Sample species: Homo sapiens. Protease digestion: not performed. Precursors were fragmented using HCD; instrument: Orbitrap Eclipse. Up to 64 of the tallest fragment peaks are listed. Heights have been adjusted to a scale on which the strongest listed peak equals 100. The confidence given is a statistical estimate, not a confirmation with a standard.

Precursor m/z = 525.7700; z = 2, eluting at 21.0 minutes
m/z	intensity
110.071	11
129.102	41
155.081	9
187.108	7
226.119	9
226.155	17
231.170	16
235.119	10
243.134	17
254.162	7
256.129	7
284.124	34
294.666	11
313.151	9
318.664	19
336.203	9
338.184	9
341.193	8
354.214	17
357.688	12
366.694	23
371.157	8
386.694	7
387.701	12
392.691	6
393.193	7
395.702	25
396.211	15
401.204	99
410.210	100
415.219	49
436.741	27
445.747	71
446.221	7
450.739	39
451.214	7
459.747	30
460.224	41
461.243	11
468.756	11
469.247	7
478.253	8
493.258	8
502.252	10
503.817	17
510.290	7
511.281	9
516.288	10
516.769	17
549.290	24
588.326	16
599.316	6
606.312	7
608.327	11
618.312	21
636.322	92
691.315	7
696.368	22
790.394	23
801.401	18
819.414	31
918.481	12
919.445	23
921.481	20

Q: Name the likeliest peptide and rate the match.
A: SPRHASPGEL (0.99)

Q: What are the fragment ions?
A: y4 = 415.219, y5 = 502.252, b3 = 341.193, b4 = 478.253, b5 = 549.290, b6 = 636.322, b6(2+) = 318.664, b8 = 790.394, b8(2+) = 395.702, b9 = 919.445, b9(2+) = 460.224, y2-H2O = 243.134, b6-H2O = 618.312, b8-H2O(2+) = 386.694, b9-H2O(2+) = 451.214, a6 = 608.327, precursor-H2O(2+) = 516.769, internal ASP = 256.129, internal PGE = 284.124, internal ASPG = 313.151, internal SPGE = 371.157, H immonium = 110.071
Further peaks fit a co-eluting peptide: KPQPHSGSVL/2 at m/z 525.29, with b2 = 226.155, y2 = 231.170, b3 = 354.214, b5 = 588.326, y6 = 599.316, y7 = 696.368, b8 = 819.414, b9 = 918.481, y9 = 921.481